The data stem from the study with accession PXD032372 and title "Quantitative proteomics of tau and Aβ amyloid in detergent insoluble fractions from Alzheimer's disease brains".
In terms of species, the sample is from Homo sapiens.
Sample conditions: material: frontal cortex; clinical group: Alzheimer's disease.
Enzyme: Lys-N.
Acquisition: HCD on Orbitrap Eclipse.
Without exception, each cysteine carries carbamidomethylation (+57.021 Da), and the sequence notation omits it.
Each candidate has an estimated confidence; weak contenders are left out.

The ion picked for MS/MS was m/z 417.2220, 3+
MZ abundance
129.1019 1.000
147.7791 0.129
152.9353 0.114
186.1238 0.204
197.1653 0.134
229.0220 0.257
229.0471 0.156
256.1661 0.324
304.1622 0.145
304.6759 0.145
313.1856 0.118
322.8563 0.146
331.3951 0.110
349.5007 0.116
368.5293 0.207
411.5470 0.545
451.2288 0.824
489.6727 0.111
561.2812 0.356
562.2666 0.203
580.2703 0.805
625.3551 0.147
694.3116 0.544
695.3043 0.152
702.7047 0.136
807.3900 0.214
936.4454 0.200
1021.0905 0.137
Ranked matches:
1. KGKELNEFRE (confident)
Modifications: none
Monoisotopic mass: 1248.6463 Da
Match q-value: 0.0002
Neutral mass: 1248.644 Da
Peaks accounted for: 304.1622 = y2; 451.2288 = y3; 580.2703 = y4; 694.3116 = y5; 807.3900 = y6; 936.4454 = y7; 561.2812 = y9++; 186.1238 = b2; 562.2666 = y4-H2O; 411.5470 = precursor-NH3+++